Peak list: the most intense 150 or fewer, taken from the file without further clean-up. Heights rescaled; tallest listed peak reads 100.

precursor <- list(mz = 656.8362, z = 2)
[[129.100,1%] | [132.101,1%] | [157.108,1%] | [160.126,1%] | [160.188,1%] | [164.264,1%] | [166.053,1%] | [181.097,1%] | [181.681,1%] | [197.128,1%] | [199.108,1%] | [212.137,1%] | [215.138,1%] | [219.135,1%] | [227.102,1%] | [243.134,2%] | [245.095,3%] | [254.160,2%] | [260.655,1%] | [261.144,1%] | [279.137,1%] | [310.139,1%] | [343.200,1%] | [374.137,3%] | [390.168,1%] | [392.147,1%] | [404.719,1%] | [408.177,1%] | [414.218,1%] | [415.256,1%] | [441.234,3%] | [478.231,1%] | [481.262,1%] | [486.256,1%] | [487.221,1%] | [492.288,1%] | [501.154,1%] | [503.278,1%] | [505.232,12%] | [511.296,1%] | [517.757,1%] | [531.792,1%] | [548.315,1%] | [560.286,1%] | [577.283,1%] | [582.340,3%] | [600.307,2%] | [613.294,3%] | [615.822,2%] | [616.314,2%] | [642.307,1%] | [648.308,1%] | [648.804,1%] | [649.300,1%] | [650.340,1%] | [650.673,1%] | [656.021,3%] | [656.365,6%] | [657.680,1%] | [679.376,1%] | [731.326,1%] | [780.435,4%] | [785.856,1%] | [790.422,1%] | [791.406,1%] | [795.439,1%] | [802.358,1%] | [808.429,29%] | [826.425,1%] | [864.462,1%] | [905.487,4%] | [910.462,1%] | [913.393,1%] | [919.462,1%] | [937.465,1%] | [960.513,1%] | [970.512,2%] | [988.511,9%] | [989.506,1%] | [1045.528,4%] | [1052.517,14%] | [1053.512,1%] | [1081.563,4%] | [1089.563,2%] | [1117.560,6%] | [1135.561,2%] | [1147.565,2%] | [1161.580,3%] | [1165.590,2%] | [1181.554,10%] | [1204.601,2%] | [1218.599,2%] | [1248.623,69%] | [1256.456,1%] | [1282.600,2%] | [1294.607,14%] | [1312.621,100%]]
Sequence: RPKEAPEPM(+15.99)EL
Probability correct: 90%
Calculated mass: 1311.6493 Da
Share of listed intensity explained: 28%
Cleavages seen: 8 of 10
From protein: Signal transducer and activator of transcription 1-alpha/beta (STAT1, P42224)
Taxon: Homo sapiens
Neutral mass: 1311.658 Da
Peak identities:
m/z 132.101: y1
m/z 243.134: y2-H2O
m/z 254.160: b2
m/z 261.144: y2
m/z 374.137: internal-EPM(+15.99)
m/z 390.168: y3-H2O
m/z 404.719: b7^2
m/z 408.177: y3
m/z 441.234: y4-CH4SO
m/z 487.221: y4-H2O
m/z 505.232: y4
m/z 511.296: b4
m/z 517.757: b9-H2O^2
m/z 582.340: b5
m/z 648.308: parent-NH3^2
m/z 648.804: parent-NH3^2 M+1
m/z 679.376: b6
m/z 731.326: y6
m/z 780.435: a7
m/z 790.422: b7-H2O
m/z 791.406: b7-NH3
m/z 802.358: y7
m/z 808.429: b7
m/z 905.487: b8
m/z 913.393: y8-H2O
m/z 1052.517: b9
m/z 1053.512: b9 M+1
m/z 1117.560: b10-CH4SO
m/z 1181.554: b10

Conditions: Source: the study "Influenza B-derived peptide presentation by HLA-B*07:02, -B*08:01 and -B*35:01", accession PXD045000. Source species: Homo sapiens. Sample details: strain: C1R.B*07:02; material: B-lymphoblastoid cells; genotype: transfected with HLA-B*07:02; treatment: uninfected; extract: HLA class I peptides immunopurified with W6/32 antibody; fraction: pool 6. No enzymatic digestion preceded the measurement of these peptides. The instrument in this experiment was Q Exactive.